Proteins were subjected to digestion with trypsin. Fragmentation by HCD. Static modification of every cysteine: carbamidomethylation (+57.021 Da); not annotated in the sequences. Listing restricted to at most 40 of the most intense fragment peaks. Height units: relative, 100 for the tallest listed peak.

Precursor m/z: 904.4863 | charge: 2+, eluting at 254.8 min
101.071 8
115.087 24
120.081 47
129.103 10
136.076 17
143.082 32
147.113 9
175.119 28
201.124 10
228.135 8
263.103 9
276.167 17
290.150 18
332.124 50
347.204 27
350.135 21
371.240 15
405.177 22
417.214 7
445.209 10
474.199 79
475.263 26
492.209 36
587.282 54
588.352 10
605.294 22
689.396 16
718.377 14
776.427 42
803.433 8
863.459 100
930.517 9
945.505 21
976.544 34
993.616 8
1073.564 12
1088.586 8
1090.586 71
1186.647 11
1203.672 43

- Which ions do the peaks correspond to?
  y_1 = 175.119, y_2 = 276.167, y_3 = 347.204, y_4 = 475.263, y_5 = 588.352, y_6 = 689.396, y_7 = 776.427, y_8 = 863.459, y_9 = 976.544, y_10 = 1090.586, y_11 = 1203.672, b_1 = 143.082, b_2 = 290.150, b_3 = 405.177, b_4 = 492.209, b_5 = 605.294, b_6 = 718.377, b_8 = 945.505, y_10-NH3 = 1073.564, y_11-NH3 = 1186.647, b_4-H2O = 474.199, b_5-H2O = 587.282, a_1 = 115.087, internal SL = 201.124, internal LN = 228.135, internal FD = 263.103, internal FDS-H2O = 332.124, internal FDS = 350.135, imm Q = 101.071, imm F = 120.081

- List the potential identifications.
  (carb)-VFDSLLNLSSTLQATR [confident, 99%]

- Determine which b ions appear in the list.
  b1, b2, b3, b4, b5, b6 and b8.